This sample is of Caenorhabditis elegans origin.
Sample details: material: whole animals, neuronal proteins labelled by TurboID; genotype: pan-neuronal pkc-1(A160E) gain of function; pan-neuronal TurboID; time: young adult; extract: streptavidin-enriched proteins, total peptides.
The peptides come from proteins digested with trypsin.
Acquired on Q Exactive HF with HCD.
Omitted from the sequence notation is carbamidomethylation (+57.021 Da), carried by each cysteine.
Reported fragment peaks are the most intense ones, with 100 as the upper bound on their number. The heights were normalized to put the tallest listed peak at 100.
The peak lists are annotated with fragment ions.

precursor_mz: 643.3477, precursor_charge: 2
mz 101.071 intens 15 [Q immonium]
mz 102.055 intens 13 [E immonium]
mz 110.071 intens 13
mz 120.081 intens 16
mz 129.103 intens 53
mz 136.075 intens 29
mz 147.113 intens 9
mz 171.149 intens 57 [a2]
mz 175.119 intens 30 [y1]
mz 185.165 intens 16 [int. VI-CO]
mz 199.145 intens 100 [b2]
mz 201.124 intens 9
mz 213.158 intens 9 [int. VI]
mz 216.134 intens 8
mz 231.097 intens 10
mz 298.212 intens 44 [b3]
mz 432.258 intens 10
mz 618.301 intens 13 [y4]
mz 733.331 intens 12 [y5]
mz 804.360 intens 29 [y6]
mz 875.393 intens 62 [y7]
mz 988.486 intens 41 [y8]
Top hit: VVVIAADQEWR
Assignment confidence: 99%
Calculated mass: 1284.6826 Da; Error: -1.4 ppm; Matched intensity: 74%; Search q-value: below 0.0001; Source protein: TLDc domain-containing protein (CELE_Y39A3CL.4, A0A8S4QCF9); Protein positions: 260-270; Organism: Caenorhabditis elegans; Precursor neutral mass: 1284.681 Da; Residues whose order the peaks leave open: Q8-W10